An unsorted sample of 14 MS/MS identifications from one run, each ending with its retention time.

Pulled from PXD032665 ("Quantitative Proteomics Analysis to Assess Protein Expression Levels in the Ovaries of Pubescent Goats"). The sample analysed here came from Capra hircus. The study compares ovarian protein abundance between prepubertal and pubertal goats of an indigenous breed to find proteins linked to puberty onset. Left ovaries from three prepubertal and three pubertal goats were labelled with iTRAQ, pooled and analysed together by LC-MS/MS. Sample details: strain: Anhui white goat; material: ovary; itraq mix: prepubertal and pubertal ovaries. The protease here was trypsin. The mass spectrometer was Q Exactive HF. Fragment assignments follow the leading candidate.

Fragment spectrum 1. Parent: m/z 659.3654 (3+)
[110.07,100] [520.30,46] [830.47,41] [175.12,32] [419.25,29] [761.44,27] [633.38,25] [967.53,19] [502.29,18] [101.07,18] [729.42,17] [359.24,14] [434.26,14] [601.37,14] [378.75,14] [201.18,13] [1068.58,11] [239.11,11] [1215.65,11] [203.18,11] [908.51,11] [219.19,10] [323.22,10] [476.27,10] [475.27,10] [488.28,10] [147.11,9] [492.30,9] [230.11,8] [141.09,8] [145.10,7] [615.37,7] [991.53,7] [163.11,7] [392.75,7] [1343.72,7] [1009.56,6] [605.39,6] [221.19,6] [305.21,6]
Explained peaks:
imm. Q 101.07
imm. H 110.07
y1 175.12
internal TQ 230.11
internal TH 239.11
y3 359.24
b1 419.25
y8-18^2 475.27
y4 488.28
a2 492.30
b2-18 502.29
b2 520.30
y5 601.37
a3 605.39
b3-18 615.37
b3 633.38
y6 729.42
b4 761.44
y7 830.47
b5 908.51
y8 967.53
b6 1009.56
y9 1068.58
y10 1215.65
y11 1343.72
Rank 1: (itraq8)-NTIQFTHTQIEAIR
Estimated confidence: confident, 99%
Alternative assignments: -
RT (min): 38.5

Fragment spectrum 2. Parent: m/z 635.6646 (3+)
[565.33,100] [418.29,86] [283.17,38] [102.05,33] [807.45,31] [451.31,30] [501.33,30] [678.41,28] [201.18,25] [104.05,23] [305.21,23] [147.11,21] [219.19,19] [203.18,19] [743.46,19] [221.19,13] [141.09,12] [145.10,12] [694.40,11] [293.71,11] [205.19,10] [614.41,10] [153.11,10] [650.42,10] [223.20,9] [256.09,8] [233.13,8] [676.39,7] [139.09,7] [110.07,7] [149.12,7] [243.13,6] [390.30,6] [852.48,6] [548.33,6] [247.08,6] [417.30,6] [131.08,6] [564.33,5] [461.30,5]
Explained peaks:
imm. E 102.05
imm. M 104.05
internal IE 243.13
internal MD 247.08
tag ion 305.21
a1 390.30
b1 418.29
y1 451.31
b2-64 501.33
y2-17 548.33
b2 565.33
b3-64 614.41
a3 650.42
y3-18 676.39
b3 678.41
y3 694.40
b4-64 743.46
b4 807.45
y5 852.48
Rank 1: (itraq8)-LM(ox)IEMDGTENK(itraq8)
Estimated confidence: confident, 99%
Alternative assignments: -
RT (min): 38.7

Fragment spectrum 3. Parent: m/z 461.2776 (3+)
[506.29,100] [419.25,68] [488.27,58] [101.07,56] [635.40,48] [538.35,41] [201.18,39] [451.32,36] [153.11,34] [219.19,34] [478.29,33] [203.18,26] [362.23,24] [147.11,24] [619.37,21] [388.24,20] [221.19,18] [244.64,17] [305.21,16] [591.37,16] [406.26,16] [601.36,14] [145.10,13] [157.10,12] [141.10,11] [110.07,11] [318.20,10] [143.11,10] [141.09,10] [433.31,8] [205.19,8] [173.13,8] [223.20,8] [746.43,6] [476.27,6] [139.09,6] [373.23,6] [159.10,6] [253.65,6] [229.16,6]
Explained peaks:
imm. Q 101.07
tag ion 305.21
y3^2 318.20
y4-18^2 373.23
b1 419.25
y1-18 433.31
y1 451.32
a2 478.29
b2-18 488.27
b2 506.29
y2 538.35
a3 591.37
b3-18 601.36
b3 619.37
y3 635.40
y4-17 746.43
Rank 1: (itraq8)-NSLQPSK(itraq8)
Estimated confidence: confident, 99%
Alternative assignments: -
RT (min): 24.3

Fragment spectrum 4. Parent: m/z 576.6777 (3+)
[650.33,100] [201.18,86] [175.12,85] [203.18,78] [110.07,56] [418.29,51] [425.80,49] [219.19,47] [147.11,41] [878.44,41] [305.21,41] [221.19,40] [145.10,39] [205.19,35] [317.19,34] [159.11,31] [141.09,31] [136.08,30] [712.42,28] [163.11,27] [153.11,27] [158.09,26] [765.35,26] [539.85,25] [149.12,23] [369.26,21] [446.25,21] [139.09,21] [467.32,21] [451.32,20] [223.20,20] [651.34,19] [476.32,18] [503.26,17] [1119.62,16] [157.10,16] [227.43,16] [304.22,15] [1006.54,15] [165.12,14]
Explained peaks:
y1-17 158.09
y1 175.12
y3 317.19
b1 418.29
b2^2 425.80
y5 503.26
b4^2 539.85
y6 650.33
y7 765.35
y8 878.44
Rank 1: (itraq8)-LK(itraq8)IDFGEAAR
Estimated confidence: confident, 99%
Alternative assignments: -
RT (min): 39.1

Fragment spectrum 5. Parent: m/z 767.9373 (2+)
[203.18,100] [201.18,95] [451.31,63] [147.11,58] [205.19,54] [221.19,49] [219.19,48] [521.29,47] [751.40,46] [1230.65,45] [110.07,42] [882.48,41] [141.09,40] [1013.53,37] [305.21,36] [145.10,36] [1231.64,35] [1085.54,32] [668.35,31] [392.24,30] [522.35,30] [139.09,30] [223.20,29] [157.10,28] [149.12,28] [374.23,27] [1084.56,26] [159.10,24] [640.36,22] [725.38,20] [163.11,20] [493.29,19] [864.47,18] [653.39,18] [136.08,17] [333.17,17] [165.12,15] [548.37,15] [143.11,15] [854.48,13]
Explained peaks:
b1 392.24
y1 451.31
a2 493.29
b2 521.29
y2 522.35
a3 640.36
y3 653.39
b3 668.35
b4-18 751.40
b5-18 864.47
b5 882.48
b6 1013.53
b7 1084.56
Rank 1: (itraq8)-SEFTLMAK(itraq8)
Estimated confidence: confident, 99%
Alternative assignments: -
RT (min): 41.4

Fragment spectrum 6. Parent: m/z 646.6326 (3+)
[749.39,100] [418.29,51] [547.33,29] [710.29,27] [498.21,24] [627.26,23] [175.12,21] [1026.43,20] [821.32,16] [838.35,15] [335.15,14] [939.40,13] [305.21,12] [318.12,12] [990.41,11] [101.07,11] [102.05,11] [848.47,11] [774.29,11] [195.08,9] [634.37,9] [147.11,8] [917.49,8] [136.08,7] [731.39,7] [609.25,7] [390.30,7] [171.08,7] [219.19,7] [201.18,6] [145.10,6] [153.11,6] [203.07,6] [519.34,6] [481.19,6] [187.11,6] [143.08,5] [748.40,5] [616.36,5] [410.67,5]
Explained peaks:
imm. Q 101.07
imm. E 102.05
imm. Y 136.08
y1 175.12
internal VS 187.11
internal SD 203.07
tag ion 305.21
y2-17 318.12
y2 335.15
a1 390.30
b1 418.29
y3-17 481.19
y3 498.21
a2 519.34
b2 547.33
y4-18 609.25
b3-18 616.36
y4 627.26
b3 634.37
y5-64 710.29
b4-18 731.39
b4 749.39
y5 774.29
y6-64 838.35
b5 848.47
b6-18 917.49
y7-64 939.40
y8-64 1026.43
Rank 1: (itraq8)-LESDVSTQM(ox)EYC(cam)R
Estimated confidence: confident, 99%
Alternative assignments: -
RT (min): 32.3

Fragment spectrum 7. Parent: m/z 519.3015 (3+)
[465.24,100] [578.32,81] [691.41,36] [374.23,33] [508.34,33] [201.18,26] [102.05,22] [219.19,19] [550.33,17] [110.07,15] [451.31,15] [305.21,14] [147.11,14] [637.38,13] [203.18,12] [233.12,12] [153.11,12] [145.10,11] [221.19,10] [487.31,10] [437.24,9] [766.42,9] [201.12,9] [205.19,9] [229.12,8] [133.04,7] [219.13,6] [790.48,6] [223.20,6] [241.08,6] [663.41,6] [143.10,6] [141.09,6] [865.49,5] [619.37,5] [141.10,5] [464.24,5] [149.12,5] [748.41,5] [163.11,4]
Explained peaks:
imm. E 102.05
imm. C(cam) 133.04
internal VE 229.12
tag ion 305.21
a1 437.24
y1 451.31
b1 465.24
y2 508.34
a2 550.33
b2 578.32
y3-18 619.37
y3 637.38
a3 663.41
b3 691.41
y4-18 748.41
y4 766.42
b4 790.48
y5 865.49
Rank 1: (itraq8)-C(cam)IIVEEGK(itraq8)
Estimated confidence: confident, 99%
Alternative assignments: -
RT (min): 34.9

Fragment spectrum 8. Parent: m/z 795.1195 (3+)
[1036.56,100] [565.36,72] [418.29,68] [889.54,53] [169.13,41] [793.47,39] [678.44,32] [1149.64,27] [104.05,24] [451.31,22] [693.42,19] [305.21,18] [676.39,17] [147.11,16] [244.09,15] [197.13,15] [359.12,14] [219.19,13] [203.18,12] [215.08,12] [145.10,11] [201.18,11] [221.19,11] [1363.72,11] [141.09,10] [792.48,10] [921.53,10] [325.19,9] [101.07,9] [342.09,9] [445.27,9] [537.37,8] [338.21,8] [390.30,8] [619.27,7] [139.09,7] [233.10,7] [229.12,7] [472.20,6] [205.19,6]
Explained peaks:
imm. Q 101.07
imm. M 104.05
internal PV-28 169.13
internal PV 197.13
internal MT-18 215.08
internal LD 229.12
internal MT 233.10
internal DQ 244.09
internal PVQ 325.19
internal DQD 359.12
a1 390.30
b1 418.29
y5^2 445.27
y1 451.31
internal LDQD 472.20
a2 537.37
b2 565.36
y3-17 676.39
b3 678.44
y3 693.42
y4 792.48
b4 793.47
y5 889.54
b5 921.53
b6 1036.56
b7 1149.64
b9-18 1363.72
Rank 1: (itraq8)-LFLDQDLMTLPVQNK(itraq8)
Estimated confidence: confident, 99%
Alternative assignments: -
RT (min): 56.9

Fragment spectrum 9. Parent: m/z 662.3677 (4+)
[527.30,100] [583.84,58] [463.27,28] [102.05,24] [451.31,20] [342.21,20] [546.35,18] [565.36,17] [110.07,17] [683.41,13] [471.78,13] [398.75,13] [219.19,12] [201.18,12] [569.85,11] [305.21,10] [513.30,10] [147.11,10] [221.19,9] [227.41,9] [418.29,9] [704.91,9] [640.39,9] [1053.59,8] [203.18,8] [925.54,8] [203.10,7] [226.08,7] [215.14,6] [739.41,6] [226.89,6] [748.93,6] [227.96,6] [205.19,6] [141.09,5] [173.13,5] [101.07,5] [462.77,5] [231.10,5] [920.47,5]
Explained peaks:
imm. Q 101.07
imm. E 102.05
imm. H 110.07
internal TE-28 203.10
internal IT 215.14
internal TE 231.10
tag ion 305.21
b3^2 342.21
b4^2 398.75
b1 418.29
y1 451.31
b5^2 463.27
b6^2 527.30
b2 546.35
y2 565.36
b7^2 583.84
b8^2 640.39
b3 683.41
b9^2 704.91
b10-18^2 739.41
y5-17 920.47
b5 925.54
b6 1053.59
Rank 1: (itraq8)-IQHLEQLLESITENENK(itraq8)
Estimated confidence: confident, 99%
Alternative assignments: -
RT (min): 58.4

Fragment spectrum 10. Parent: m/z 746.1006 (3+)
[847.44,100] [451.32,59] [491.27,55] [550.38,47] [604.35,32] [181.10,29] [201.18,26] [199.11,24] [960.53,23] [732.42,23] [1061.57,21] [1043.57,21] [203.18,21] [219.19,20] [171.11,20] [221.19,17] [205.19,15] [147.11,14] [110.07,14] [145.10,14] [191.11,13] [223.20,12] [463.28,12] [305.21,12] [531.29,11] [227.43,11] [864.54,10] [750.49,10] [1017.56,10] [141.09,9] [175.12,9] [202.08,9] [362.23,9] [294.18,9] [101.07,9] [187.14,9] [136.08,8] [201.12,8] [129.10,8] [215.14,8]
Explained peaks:
imm. Q 101.07
internal TP-18 181.10
internal TP 199.11
internal SL 201.12
internal NS 202.08
tag ion 305.21
b1 362.23
y1 451.32
a2 463.28
b2 491.27
y2 550.38
b3 604.35
b4 732.42
y4 750.49
b5 847.44
y5 864.54
b6 960.53
b7-18 1043.57
b7 1061.57
Rank 1: (itraq8)-GELQDLTPTINSLVK(itraq8)
Estimated confidence: confident, 99%
Alternative assignments: -
RT (min): 52.3

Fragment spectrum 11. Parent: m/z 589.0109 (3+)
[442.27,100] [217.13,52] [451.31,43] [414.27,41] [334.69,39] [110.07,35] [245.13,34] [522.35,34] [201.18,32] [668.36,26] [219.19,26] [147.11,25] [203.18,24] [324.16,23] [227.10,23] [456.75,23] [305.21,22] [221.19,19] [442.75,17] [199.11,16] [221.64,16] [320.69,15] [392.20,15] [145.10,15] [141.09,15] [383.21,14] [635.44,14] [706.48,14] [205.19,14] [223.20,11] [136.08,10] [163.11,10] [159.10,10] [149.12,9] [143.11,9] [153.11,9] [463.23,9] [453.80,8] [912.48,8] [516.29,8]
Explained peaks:
imm. H 110.07
internal PE-28 199.11
internal PF-28 217.13
b1^2 221.64
internal PE 227.10
internal PF 245.13
tag ion 305.21
internal PEP 324.16
b3^2 334.69
b4^2 383.21
internal PFF 392.20
a1 414.27
b1 442.27
y1 451.31
b5^2 456.75
internal PFFA 463.23
y2 522.35
y3 635.44
b3 668.36
y4 706.48
b5 912.48
Rank 1: (itraq8)-HPEPFFALAK(itraq8)
Estimated confidence: confident, 99%
Alternative assignments: -
RT (min): 42.8

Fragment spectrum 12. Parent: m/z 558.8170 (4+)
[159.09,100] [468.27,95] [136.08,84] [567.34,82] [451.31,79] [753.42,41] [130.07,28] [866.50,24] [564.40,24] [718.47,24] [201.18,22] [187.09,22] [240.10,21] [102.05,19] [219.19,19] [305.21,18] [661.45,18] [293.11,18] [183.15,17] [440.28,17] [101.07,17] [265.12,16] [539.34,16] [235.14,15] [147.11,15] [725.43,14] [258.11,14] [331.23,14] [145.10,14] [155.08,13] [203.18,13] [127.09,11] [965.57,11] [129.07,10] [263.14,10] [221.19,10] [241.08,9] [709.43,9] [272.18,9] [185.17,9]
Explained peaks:
imm. Q 101.07
imm. E 102.05
internal GP-28 127.09
imm. Y 136.08
internal GP 155.08
imm. W 159.09
internal VY-28 235.14
internal EQ-18 240.10
internal EQ 258.11
internal VY 263.14
internal YE-28 265.12
internal YE 293.11
tag ion 305.21
y3^2 331.23
a1 440.28
y1 451.31
b1 468.27
a2 539.34
y2 564.40
b2 567.34
y3 661.45
y4 718.47
a3 725.43
b3 753.42
b4 866.50
b5 965.57
Rank 1: (itraq8)-YVWLVYEQEGPLK(itraq8)
Estimated confidence: confident, 99%
Alternative assignments: -
RT (min): 55.2

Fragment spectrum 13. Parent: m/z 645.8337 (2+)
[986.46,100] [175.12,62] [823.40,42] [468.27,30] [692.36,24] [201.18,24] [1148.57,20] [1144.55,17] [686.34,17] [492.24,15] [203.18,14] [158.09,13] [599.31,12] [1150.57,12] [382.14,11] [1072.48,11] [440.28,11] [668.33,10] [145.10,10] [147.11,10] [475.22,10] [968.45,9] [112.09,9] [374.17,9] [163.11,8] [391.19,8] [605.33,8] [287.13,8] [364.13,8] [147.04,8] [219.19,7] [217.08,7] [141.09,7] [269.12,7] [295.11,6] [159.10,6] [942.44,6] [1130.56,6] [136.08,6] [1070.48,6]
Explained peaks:
imm. R-17 112.09
imm. Y 136.08
y1-17 158.09
y1 175.12
internal SE 217.08
y2-17 287.13
y3-17 374.17
y3 391.19
a1 440.28
b1 468.27
y4-17 475.22
y4 492.24
b2 599.31
y5 605.33
b3-18 668.33
b3 686.34
y6 692.36
y7 823.40
Rank 1: (itraq8)-YMSITSER
Estimated confidence: confident, 99%
Alternative assignments: -
RT (min): 34.3

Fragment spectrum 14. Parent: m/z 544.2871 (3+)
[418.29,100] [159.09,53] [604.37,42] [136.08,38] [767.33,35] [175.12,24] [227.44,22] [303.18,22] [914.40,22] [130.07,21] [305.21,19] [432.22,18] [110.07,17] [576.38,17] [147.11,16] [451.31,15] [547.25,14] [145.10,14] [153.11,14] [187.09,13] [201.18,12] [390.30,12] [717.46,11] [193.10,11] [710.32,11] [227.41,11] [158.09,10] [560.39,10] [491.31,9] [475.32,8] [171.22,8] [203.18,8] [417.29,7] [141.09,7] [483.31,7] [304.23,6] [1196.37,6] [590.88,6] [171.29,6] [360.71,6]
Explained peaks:
imm. Y 136.08
y1-17 158.09
imm. W 159.09
y1 175.12
y2 303.18
a1 390.30
b1 418.29
y3 432.22
y4 547.25
a2 576.38
b2 604.37
y5 710.32
b3 717.46
y6 767.33
y7 914.40
Rank 1: (itraq8)-LWLFGYDEQR
Estimated confidence: confident, 99%
Alternative assignments: -
RT (min): 56.1